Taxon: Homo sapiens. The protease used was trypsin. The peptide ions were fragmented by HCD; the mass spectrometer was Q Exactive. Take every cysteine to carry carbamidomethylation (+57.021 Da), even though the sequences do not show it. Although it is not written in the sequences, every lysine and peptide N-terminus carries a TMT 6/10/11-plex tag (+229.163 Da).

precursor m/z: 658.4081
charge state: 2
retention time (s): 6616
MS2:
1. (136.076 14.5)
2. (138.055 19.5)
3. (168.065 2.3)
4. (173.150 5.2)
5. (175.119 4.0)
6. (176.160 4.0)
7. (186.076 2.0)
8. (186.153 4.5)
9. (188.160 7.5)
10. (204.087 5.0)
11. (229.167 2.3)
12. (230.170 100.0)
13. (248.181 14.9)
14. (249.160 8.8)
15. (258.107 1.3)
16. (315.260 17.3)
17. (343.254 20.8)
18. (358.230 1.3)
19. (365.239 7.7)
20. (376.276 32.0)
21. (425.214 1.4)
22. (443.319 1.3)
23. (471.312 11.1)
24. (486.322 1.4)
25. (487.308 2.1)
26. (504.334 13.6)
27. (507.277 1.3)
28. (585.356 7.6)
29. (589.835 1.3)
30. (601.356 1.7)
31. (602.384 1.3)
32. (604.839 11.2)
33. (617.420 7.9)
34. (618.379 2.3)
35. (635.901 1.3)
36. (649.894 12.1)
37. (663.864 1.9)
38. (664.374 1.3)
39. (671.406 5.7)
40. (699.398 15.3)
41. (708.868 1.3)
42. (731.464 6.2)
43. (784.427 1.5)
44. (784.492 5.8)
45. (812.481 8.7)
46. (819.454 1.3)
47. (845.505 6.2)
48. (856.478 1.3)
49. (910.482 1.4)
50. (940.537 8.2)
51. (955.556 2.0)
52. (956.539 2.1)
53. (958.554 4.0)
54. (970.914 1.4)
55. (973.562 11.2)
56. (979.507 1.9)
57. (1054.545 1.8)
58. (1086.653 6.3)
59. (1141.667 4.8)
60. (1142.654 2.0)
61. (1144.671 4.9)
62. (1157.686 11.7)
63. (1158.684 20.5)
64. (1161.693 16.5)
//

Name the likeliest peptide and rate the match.
IQNNLQK
Match probability: 0.99

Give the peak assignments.
230.170: intact tag
315.260: a1+
343.254: b1+
376.276: y1+
443.319: a2+
471.312: b2+
486.322: y2-H2O+
487.308: y2-NH3+
504.334: y2+
585.356: b3+
617.420: y3+
649.894: parent-NH3++
671.406: a4+
699.398: b4+
731.464: y4+
784.492: a5+
812.481: b5+
845.505: y5+
940.537: b6+
956.539: y6-NH3+
973.562: y6+